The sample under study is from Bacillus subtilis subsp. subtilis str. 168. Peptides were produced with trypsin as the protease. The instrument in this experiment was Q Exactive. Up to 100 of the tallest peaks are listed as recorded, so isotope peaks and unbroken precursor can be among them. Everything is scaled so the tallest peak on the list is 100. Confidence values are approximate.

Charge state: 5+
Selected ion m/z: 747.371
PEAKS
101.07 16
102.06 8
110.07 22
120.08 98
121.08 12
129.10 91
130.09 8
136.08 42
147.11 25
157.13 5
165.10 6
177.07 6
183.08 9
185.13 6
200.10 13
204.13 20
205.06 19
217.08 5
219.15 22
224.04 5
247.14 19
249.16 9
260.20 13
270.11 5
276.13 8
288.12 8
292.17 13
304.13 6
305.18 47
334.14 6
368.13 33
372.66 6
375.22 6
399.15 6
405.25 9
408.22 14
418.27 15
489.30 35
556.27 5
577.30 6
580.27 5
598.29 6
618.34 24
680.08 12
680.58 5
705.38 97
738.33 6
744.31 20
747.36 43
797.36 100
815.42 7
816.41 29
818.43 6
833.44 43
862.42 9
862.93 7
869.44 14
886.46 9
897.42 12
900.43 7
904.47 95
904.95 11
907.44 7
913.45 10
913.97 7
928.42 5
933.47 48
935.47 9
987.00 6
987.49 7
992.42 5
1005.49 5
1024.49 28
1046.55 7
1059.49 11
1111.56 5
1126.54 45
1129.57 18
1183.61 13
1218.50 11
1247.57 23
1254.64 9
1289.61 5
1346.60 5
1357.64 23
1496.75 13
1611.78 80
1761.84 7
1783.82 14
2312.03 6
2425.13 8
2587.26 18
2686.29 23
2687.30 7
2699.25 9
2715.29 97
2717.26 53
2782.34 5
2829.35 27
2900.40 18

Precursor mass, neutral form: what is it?
3731.819 Da, the result of (m/z minus 1.00728) times 5.

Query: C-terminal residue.
That is lysine (K).

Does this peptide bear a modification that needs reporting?
Nope.

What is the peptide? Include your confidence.
KYLGDQIDIHAGGQDLTFPHHENEIAQSEALTGK
Match probability: 0.99

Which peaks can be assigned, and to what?
imm(F) 120.08; y7 705.38; y9 904.47; y1-H2O 129.10; b15 1611.78; b8 933.47; y3 305.18; y8 833.44; imm(Y) 136.08; y5 489.30; y8-NH3 816.41; b25 2829.35; y1 147.11; y6 618.34; imm(H) 110.07; y2 204.13; internal PHHENE 744.31; y11-NH3 1129.57; b26 2900.40; imm(Q) 101.07; y4 418.27; y8-H2O^2 408.22; b14 1496.75; b10 1183.61; internal AQ 200.10; b2 292.17; imm(F) M+1 121.08; b17^2 913.45; b3 405.25; y9-H2O 886.46; b24-NH3 2699.25; b11 1254.64; internal SEA 288.12; imm(E) 102.06; y1-NH3 130.09; y8-H2O 815.42; b9 1046.55; b18^2 M+1 987.49; b18^2 987.00; b5 577.30; internal IA 185.13; internal IA-CO 157.13; y26-H2O 2782.34; internal SEA-H2O 270.11; internal SE 217.08

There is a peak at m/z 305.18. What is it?
You are looking at y3 at m/z 305.18, which corresponds to the last 3 residues (TGK), charge 1+.